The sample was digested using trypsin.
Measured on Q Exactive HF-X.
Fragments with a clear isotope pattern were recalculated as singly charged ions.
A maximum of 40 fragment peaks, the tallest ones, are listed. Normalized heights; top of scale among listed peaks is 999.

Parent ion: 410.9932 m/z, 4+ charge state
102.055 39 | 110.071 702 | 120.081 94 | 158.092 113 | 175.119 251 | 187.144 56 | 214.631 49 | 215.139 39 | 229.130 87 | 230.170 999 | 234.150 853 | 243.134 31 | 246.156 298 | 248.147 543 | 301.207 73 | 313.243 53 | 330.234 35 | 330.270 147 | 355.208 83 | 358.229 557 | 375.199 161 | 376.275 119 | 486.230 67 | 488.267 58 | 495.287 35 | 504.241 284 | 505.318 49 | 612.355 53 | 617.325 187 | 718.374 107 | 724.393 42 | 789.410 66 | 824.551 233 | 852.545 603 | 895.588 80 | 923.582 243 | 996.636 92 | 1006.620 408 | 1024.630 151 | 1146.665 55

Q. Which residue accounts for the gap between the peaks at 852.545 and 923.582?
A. Gap 71.037: alanine (A), residue mass 71.037.

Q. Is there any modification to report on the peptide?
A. Affirmative: a TMT 6/10/11-plex tag on the N-terminus and a TMT 6/10/11-plex tag on K4.

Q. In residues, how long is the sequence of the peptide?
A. It has 11 residues.

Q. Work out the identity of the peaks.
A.
ion	m/z
immonium E	102.06
immonium H	110.07
y1-NH3	158.09
y1	175.12
int(TL-CO)	187.14
int(TL)	215.14
y2-NH3	229.13
cleaved tag	230.17
int(LE)	243.13
y2	246.16
b3^2	248.15
b1	301.21
a2	330.23
b2	358.23
y3	375.20
y4-H2O	486.23
b3	495.29
y4	504.24
y5	617.33
y6	718.37
y7	789.41
a4	824.55
b4	852.55
a5	895.59
b5	923.58
a6	996.64
b6-H2O	1006.62
b6	1024.63
y8	1146.67

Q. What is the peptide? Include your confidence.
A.
  (tmt)-AGHK(tmt)ATLEEAR	99%